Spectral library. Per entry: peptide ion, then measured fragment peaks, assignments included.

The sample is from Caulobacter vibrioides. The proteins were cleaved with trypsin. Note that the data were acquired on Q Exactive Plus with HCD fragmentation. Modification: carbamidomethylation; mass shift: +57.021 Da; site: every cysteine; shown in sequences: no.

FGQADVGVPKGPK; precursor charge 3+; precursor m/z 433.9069
  (101.071 10) imm. Q
  (104.053 8)
  (120.081 82) imm. F
  (129.102 100) y1-H2O
  (130.086 12) y1-NH3
  (141.102 5)
  (147.113 23) y1
  (169.134 9)
  (175.119 10)
  (177.102 6) a2
  (183.149 35)
  (186.087 11)
  (186.124 29)
  (205.097 7) b2
  (211.144 12)
  (226.154 8) y2-H2O
  (230.076 6)
  (231.113 6)
  (233.131 5)
  (235.128 9)
  (246.156 5)
  (250.645 9)
  (275.209 7)
  (283.140 17)
  (284.676 10)
  (298.674 4)
  (301.150 11)
  (301.187 10) y3
  (303.176 6)
  (307.187 10)
  (320.195 10)
  (326.170 14)
  (329.200 44)
  (332.228 33)
  (340.161 6)
  (358.172 6)
  (383.193 7)
  (396.223 7)
  (397.177 7)
  (398.166 13)
  (401.231 5)
  (412.292 7)
  (414.236 10)
  (415.192 16)
  (416.261 7)
  (424.225 16)
  (429.240 6)
  (447.256 46)
  (483.254 5)
  (500.280 15)
  (511.283 16)
  (526.335 30) y5
  (528.277 57)
  (560.339 36)
  (603.326 7)
  (613.367 6)
  (625.325 6)
  (639.381 5)
  (641.362 27)
  (657.393 61)
  (682.422 18) y7
  (726.399 4)
  (728.406 6)
  (781.493 5) y8
Estimated confidence: very strong, 99%

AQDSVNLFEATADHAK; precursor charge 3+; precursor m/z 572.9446
  (120.081 100) imm. F
  (129.102 5) y1-H2O
  (136.076 4)
  (155.082 5) internal AT-H2O
  (159.076 4)
  (166.050 18)
  (169.134 28)
  (173.092 5) internal AT
  (175.119 18)
  (183.076 39) b2-NH3
  (187.108 5) internal SV
  (197.128 28)
  (199.071 9)
  (200.103 35) b2
  (200.139 16) y2-H2O
  (203.066 11) internal DS
  (209.103 8) internal HA
  (214.118 10) internal VN
  (216.098 18) internal QD-CO
  (218.150 5) y2
  (226.082 10)
  (228.134 13) internal NL
  (244.093 13) internal QD
  (249.123 5) internal FE-CO
  (277.118 12) internal FE
  (284.123 18)
  (288.203 13)
  (301.150 11) internal SVN
  (315.128 5) b3
  (324.128 10) internal ADH
  (355.206 25) y3
  (375.202 4) internal NLF
  (393.733 15)
  (395.159 4)
  (412.696 5) y8-H2O 2+
  (416.177 9) internal DSVN
  (450.762 18)
  (451.254 9)
  (470.237 14) y4
  (496.217 9)
  (529.261 9)
  (541.269 19) y5
  (615.271 9) b6
  (640.290 5)
  (642.321 31) y6
  (695.343 5) y7-H2O
  (703.392 15)
  (704.395 31)
  (711.336 4) b7-NH3
  (713.356 47) y7
  (728.352 5) b7
  (741.422 9)
  (754.420 9)
  (803.466 4)
  (824.386 10) y8-H2O
  (842.397 41) y8
  (858.443 20)
  (899.509 10)
  (900.510 38)
  (971.463 5) y9-H2O
  (989.468 37) y9
  (1102.549 9) y10
  (1216.606 4) y11
  (1217.583 5)
Estimated confidence: very strong, 99%